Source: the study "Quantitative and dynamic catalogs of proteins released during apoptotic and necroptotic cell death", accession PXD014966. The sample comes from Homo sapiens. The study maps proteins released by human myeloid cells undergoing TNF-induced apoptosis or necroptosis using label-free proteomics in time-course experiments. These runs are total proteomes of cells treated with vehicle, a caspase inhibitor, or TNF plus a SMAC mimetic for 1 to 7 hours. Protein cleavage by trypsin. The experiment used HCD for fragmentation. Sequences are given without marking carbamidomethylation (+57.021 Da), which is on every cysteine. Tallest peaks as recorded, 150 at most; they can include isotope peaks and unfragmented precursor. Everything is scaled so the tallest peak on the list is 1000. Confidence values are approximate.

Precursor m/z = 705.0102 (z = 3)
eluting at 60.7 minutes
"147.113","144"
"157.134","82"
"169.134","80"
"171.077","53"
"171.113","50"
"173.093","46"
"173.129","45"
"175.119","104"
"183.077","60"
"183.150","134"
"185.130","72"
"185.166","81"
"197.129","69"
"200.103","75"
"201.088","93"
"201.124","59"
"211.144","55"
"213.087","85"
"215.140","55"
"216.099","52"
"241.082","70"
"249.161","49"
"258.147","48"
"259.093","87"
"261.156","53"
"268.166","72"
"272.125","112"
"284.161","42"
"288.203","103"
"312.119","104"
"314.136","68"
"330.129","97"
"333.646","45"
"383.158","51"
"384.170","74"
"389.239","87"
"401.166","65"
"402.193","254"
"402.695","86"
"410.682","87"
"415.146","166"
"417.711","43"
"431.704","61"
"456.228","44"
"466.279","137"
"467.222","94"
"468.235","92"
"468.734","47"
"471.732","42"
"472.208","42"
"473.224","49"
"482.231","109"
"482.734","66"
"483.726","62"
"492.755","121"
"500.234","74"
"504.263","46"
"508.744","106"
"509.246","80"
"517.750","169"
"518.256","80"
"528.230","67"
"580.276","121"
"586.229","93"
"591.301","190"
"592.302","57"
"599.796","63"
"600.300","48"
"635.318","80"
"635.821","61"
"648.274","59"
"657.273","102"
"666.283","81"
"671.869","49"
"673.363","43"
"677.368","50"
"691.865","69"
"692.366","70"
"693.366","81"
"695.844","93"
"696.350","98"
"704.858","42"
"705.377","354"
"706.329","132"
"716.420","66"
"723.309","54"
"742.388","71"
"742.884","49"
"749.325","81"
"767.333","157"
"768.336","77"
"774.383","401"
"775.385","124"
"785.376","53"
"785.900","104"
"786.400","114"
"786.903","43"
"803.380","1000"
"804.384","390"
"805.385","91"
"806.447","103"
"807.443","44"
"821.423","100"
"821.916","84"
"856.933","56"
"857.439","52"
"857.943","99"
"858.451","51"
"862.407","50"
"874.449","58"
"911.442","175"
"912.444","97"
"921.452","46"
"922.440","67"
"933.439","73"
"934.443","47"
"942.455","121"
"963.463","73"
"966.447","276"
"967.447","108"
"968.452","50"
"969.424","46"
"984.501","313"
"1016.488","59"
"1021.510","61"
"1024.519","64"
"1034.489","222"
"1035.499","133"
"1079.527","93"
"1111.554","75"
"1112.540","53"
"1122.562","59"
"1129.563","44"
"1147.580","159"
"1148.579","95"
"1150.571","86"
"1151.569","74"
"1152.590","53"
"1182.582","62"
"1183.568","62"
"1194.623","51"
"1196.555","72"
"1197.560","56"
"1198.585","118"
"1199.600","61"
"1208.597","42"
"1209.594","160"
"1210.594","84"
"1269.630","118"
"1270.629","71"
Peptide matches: {"TPDTNHTPVALYPDSDLEK": "90%"}
Modifications: none; Intensity explained: 41%; Neutral mass: 2112.009 Da; Residues whose order the peaks leave open: T1-D3, T4-H6, P8-V9, P13-D14, L17-E18
Assignments:
147.113	y(1) +K
389.239	y(3) +LE
504.263	y(4) +D
591.301	y(5) +S
803.380	y(7) +PD
402.193	y(7)^2
966.447	y(8) +Y
483.726	y(8)^2
1079.527	y(9) +L
1150.571	y(10) +A
314.136	b(3) +TPD
666.283	b(6) +TNH
333.646	b(6)^2
767.333	b(7) +T
384.170	b(7)^2
963.463	b(9) +PV
482.231	b(9)^2
1034.489	b(10) +A
517.750	b(10)^2
1147.580	b(11) +L
258.147	y(2)-H2O
785.376	y(7)-H2O
648.274	b(6)-H2O
749.325	b(7)-H2O
473.224	b(9)-H2O^2
1016.488	b(10)-H2O
508.744	b(10)-H2O^2
1129.563	b(11)-H2O
695.844	b(13)-NH3^2
171.113	a(2)
268.166	internal PVA
415.146	internal PDSD
528.230	internal PDSDL
657.273	internal PDSDLE
402.695	y(7)^2 isotope
482.734	b(9)^2 isotope
509.246	b(10)-H2O^2 isotope
518.256	b(10)^2 isotope
592.302	y(5) isotope
696.350	b(13)-NH3^2 isotope
768.336	b(7) isotope
804.384	y(7) isotope
805.385	y(7) 2nd isotope
967.447	y(8) isotope
968.452	y(8) 2nd isotope
1035.499	b(10) isotope
1148.579	b(11) isotope
1151.569	y(10) isotope